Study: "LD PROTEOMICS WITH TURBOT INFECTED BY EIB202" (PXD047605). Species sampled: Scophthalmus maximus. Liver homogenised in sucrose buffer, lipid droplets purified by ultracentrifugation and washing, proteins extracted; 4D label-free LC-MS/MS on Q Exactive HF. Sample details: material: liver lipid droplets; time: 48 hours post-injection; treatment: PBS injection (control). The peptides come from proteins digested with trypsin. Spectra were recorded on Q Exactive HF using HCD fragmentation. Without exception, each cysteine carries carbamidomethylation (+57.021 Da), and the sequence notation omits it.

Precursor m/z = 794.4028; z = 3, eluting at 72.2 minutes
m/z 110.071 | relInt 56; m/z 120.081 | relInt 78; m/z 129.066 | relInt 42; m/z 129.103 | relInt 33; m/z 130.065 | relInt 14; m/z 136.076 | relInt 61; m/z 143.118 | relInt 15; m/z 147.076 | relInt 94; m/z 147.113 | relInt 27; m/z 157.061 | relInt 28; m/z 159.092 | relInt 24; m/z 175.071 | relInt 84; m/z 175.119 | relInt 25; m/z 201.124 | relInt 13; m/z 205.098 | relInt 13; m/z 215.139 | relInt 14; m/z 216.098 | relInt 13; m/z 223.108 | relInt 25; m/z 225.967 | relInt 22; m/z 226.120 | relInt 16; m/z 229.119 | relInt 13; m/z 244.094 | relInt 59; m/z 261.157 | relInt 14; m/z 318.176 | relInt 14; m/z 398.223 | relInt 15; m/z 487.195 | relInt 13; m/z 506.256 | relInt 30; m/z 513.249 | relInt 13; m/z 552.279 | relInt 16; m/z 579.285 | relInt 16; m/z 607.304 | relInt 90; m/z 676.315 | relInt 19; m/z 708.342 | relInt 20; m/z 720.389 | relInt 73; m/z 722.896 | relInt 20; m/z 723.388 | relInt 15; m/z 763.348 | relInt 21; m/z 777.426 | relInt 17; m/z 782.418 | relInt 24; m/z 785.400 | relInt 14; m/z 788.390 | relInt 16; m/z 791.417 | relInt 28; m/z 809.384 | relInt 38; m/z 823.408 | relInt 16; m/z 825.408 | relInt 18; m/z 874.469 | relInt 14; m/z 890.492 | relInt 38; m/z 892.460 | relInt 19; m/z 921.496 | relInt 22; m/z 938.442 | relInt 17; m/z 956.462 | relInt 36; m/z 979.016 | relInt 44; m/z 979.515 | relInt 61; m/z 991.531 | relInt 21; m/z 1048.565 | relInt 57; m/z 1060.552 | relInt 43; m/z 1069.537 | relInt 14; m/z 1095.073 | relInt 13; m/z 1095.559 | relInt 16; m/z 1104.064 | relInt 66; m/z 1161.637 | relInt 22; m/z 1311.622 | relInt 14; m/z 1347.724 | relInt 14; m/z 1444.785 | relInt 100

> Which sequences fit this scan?
SSSYDFLHPWLGTGLLTSTGNK 90%

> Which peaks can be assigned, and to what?
1444.79: y14
147.08: a2
607.30: y6
175.07: b2
120.08: immonium F
720.39: y7
1104.06: y20++
979.52: y18++ isotope
136.08: immonium Y
244.09: b3-H2O
1048.57: y11
110.07: immonium H
979.02: y18++
1060.55: y19++
890.49: y9
129.10: y1-H2O
506.26: y5
791.42: y15++
157.06: b2-H2O
147.11: y1
782.42: y15-H2O++
159.09: immonium W
921.50: y17++
1161.64: y12
991.53: y10
722.90: y14++
1095.56: y20-NH3++
788.39: precursor-H2O+++
215.14: int(LT)
1347.72: y13
261.16: y2
318.18: y3
513.25: int(DFLH)
1095.07: y20-H2O++
216.10: int(GTG)